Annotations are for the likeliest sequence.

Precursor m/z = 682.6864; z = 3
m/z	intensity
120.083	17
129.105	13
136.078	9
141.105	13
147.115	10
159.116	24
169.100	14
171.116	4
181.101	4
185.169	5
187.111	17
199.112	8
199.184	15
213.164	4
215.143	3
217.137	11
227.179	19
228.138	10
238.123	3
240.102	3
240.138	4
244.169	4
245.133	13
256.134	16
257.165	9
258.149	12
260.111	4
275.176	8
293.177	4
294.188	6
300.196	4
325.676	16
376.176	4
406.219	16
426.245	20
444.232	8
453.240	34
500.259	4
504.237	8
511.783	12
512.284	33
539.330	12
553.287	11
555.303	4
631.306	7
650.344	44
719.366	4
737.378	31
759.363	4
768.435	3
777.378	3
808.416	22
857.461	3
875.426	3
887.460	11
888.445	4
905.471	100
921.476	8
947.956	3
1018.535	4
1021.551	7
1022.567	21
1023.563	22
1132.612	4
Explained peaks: 120.083 is imm. F, 129.105 is y1-H2O, 141.105 is int PA-CO, 147.115 is y1, 169.100 is int PA, 171.116 is int TP-CO, 181.101 is int TP-H2O, 199.112 is int TP, 215.143 is int TI, 217.137 is int PF-CO, 227.179 is a2, 228.138 is int IN, 238.123 is int PAS-H2O, 245.133 is int PF, 256.134 is int PAS, 257.165 is y2-H2O, 258.149 is y2-NH3, 260.111 is int MQ, 275.176 is y2, 325.676 is y5++, 376.176 is int PFM, 406.219 is y3, 426.245 is int PTIN, 444.232 is y8-H2O++, 453.240 is y8++, 500.259 is int PASPF, 504.237 is int PFMQ, 539.330 is int PTINI, 553.287 is y4, 631.306 is int PASPFM, 650.344 is y5, 719.366 is y6-H2O, 737.378 is y6, 808.416 is y7, 887.460 is y8-H2O, 888.445 is y8-NH3, 905.471 is y8, 1132.612 is y10
Candidates:
1) (+42.01)-VLC(+57.02)STPTINIPASPFMQK - 99%
Modifications: acetylation on the N-terminus and carbamidomethylation on C3
Mass error: +2.3 ppm
Matched intensity: 70%
Bond coverage: 9 of 17
Protein: Lymphokine-activated killer T-cell-originated protein kinase (PBK, Q96KB5)
Protein's organism: Homo sapiens

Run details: The material is from Homo sapiens. Fragmentation = HCD.